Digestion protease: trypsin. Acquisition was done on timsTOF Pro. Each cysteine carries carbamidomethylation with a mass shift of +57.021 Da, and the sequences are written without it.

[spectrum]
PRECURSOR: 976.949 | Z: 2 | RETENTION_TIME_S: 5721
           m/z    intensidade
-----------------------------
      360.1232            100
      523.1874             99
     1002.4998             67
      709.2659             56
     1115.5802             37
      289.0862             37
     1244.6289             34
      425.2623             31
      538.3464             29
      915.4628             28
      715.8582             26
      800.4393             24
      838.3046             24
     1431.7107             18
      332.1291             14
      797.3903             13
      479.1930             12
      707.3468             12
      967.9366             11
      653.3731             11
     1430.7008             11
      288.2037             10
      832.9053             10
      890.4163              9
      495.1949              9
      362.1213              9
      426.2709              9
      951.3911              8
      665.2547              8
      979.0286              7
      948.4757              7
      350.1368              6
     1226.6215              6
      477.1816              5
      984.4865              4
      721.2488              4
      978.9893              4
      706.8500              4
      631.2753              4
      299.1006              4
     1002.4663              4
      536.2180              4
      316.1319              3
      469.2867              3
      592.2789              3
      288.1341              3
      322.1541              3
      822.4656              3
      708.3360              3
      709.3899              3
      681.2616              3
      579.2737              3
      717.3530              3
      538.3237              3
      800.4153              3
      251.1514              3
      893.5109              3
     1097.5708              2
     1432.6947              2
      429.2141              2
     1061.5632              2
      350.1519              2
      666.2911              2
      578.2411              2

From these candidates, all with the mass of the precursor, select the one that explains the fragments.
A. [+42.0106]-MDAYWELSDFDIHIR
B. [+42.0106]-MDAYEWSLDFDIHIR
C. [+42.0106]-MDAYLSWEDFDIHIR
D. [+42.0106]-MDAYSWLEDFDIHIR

It's A: [+42.0106]-MDAYWELSDFDIHIR.

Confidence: near certain
Annotation: 288.2037 (y2) | 425.2623 (y3) | 538.3464 (y4) | 653.3731 (y5) | 800.4393 (y6) | 915.4628 (y7) | 1002.4998 (y8) | 1115.5802 (y9) | 1244.6289 (y10) | 1430.7008 (y11) | 715.8582 (y11(2+)) | 797.3903 (y12(2+)) | 832.9053 (y13(2+)) | 890.4163 (y14(2+)) | 289.0862 (b2) | 360.1232 (b3) | 523.1874 (b4) | 709.2659 (b5) | 838.3046 (b6) | 951.3911 (b7) | 984.4865 (y8-H2O) | 1097.5708 (y9-H2O) | 1226.6215 (y10-H2O) | 706.8500 (y11-H2O(2+)) | 707.3468 (y11-NH3(2+)) | 332.1291 (a3) | 495.1949 (a4) | 967.9366 (precursor-H2O(2+)) | 251.1514 (internal IH) | 288.1341 (internal WE-CO) | 316.1319 (internal WE) | 322.1541 (internal YW-CO) | 350.1368 (internal DAY) | 350.1519 (internal YW) | 429.2141 (internal WEL) | 479.1930 (internal YWE) | 536.2180 (internal DAYW) | 592.2789 (internal YWEL)